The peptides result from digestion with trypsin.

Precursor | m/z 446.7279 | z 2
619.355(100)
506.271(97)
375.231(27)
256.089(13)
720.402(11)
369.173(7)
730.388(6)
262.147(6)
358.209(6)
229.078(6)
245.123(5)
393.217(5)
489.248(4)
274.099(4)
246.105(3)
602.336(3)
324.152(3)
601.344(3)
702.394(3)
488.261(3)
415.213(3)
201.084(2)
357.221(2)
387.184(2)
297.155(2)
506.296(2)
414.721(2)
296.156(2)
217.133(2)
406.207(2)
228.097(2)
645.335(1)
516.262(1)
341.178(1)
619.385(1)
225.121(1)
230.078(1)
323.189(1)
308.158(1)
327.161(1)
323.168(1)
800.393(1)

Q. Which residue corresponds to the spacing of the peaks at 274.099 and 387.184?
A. The gap comes to 113.085. The residue that fits is leucine or isoleucine (L/I), residue mass 113.084.

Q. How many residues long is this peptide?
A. 7 residues in total.

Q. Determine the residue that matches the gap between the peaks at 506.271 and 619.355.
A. With a residue mass of 113.084, leucine or isoleucine (L/I) matches the gap of 113.084.

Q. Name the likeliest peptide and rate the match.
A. [Carbamidomethyl]-DTLMISR [85%] or other [15%]

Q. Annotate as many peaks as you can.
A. y2-NH3 = 245.123, a2 = 246.105, b2-H2O = 256.089, y2 = 262.147, b2 = 274.099, y3-H2O = 357.221, y3-NH3 = 358.209, b3-H2O = 369.173, y3 = 375.231, b3 = 387.184, y4-H2O = 488.261, y4-NH3 = 489.248, y4 = 506.271, y5-H2O = 601.344, y5-NH3 = 602.336, y5 = 619.355, y6-H2O = 702.394, y6 = 720.402